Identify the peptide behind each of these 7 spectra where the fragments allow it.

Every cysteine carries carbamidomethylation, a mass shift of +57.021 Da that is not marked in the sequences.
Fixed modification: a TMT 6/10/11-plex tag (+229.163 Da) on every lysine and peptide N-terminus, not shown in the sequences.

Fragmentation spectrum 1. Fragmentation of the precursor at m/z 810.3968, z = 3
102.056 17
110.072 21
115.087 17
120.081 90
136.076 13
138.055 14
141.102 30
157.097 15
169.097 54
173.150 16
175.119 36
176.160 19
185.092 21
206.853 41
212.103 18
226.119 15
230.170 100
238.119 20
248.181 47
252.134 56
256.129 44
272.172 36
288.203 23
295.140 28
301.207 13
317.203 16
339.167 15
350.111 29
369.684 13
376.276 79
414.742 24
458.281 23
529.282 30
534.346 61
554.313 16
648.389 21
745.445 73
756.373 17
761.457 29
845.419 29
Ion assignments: none made
What it could be: no reliable match
Neutral mass: 2428.169 Da

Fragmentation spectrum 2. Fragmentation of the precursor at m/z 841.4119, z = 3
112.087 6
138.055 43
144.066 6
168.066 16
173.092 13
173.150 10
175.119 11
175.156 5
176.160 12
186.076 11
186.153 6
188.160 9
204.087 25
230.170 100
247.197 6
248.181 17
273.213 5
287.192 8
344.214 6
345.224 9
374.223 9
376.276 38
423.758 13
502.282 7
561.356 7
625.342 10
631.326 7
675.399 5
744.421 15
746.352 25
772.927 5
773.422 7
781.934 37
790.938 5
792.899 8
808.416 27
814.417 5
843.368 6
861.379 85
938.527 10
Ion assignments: none made
What it could be: unidentified
Neutral mass: 2521.214 Da

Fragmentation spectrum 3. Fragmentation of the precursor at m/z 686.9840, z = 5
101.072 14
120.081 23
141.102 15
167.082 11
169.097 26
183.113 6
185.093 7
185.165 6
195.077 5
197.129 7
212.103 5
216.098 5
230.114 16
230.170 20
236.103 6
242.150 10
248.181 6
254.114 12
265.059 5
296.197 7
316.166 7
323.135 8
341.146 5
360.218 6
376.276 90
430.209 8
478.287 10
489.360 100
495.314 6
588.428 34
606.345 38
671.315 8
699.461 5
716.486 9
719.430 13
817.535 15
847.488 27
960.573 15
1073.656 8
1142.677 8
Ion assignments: none made
What it could be: no reliable match
Neutral mass: 3429.884 Da

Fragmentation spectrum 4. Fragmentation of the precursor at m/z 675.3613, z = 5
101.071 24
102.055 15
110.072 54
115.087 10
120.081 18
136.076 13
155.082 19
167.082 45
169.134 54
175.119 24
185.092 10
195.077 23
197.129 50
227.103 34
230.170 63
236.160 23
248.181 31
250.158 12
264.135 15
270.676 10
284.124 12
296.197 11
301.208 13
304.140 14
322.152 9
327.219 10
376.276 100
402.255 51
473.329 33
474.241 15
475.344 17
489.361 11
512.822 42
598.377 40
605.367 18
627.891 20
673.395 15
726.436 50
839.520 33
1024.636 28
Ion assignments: none made
What it could be: unassigned
Neutral mass: 3371.770 Da

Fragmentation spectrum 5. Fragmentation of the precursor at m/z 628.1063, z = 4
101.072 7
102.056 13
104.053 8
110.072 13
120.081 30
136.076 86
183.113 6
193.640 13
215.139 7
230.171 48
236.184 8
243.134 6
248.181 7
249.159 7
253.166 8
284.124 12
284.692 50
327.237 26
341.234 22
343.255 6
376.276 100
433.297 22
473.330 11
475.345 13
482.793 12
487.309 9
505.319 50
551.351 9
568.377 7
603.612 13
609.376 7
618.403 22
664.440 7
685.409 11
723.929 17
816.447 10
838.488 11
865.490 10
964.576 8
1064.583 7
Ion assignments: 376.276 (y1), 136.076 (immonium Y), 284.692 (b3-H3PO4^2+), 505.319 (y2), 230.171 (tag ion), 618.403 (y3), 341.234 (b4-H3PO4^2+), 723.929 (y10^2+), 102.056 (immonium E), 193.640 (b1^2+), 284.124 (PAD internal), 482.793 (b7-H3PO4^2+), 838.488 (y5), 865.490 (y13^2+), 487.309 (y2-H2O), 253.166 (y2^2+), 964.576 (b7-H3PO4), 1064.583 (y7), 215.139 (LE-CO internal), 568.377 (b3-H3PO4), 243.134 (LE internal)
What it could be:
#1 RLS(+79.97)LPADIRLPEGYLEK at M+1 (confident)
Modifications: phosphorylation on S3
Molecular formula: C105[13C]8H189N26[15N]2O33P
Monoisotopic mass: 2507.3919 Da
Species: Homo sapiens
Neutral mass: 2508.396 Da (M+1 peak)

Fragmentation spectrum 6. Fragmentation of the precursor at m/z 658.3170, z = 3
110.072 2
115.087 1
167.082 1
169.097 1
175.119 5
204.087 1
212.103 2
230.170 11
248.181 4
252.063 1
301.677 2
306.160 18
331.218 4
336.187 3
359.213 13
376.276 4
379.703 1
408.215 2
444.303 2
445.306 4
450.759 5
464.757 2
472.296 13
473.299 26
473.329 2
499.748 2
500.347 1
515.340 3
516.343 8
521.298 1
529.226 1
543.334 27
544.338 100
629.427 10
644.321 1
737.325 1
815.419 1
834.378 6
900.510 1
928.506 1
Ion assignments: 473.299 (b2), 306.160 (y2), 230.170 (tag ion), 834.378 (y7), 175.119 (y1), 445.306 (a2), 336.187 (b4-H3PO4^2+), 408.215 (b6-H3PO4^2+), 464.757 (b7-H3PO4^2+), 301.677 (b3^2+), 529.226 (PNTTD internal), 737.325 (y6), 521.298 (b8-H3PO4^2+), 379.703 (b5-H3PO4^2+), 928.506 (b7-H3PO4), 815.419 (b6-H3PO4)
What it could be:
#1 RSES(+79.97)SGILPNTTDMR (leaning)
#2 RSESS(+79.97)GILPNTTDMR (doubtful)
Species: Homo sapiens
Neutral mass: 1971.929 Da

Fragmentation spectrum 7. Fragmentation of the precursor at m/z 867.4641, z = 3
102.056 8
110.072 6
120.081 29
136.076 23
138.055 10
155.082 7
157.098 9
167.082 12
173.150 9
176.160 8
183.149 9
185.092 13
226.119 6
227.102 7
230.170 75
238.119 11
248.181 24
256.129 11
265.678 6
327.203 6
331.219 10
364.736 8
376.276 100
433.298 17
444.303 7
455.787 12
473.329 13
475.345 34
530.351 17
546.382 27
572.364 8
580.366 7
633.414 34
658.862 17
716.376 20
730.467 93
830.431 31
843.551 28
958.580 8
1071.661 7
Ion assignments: 376.276 (y1), 730.467 (y5), 230.170 (tag ion), 633.414 (y4), 475.345 (y2), 830.431 (b13-H3PO4^2+), 120.081 (immonium F), 843.551 (y6), 546.382 (y3), 716.376 (b11-H3PO4^2+), 658.862 (b10-H3PO4^2+), 185.092 (PS internal), 455.787 (b6-H3PO4^2+), 167.082 (PS-H2O internal), 238.119 (PSA-H2O internal), 256.129 (PSA internal), 331.219 (b1), 157.098 (PS-CO internal), 364.736 (b4^2+), 958.580 (y7), 572.364 (b3), 444.303 (b2), 1071.661 (y8)
What it could be:
#1 TLQRLS(+79.97)SGFDDIDLPSAVK (fairly confident)
#2 TLQRLSS(+79.97)GFDDIDLPSAVK (doubtful)
Modifications: phosphorylation on S6
Molecular formula: C106[13C]8H189N26[15N]2O38P
Monoisotopic mass: 2599.3664 Da
Mass error: +1.6 ppm
Species: Homo sapiens
Neutral mass: 2599.370 Da

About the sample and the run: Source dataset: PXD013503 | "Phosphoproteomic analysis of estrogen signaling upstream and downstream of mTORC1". The specimen is from Homo sapiens. MS used: Q Exactive.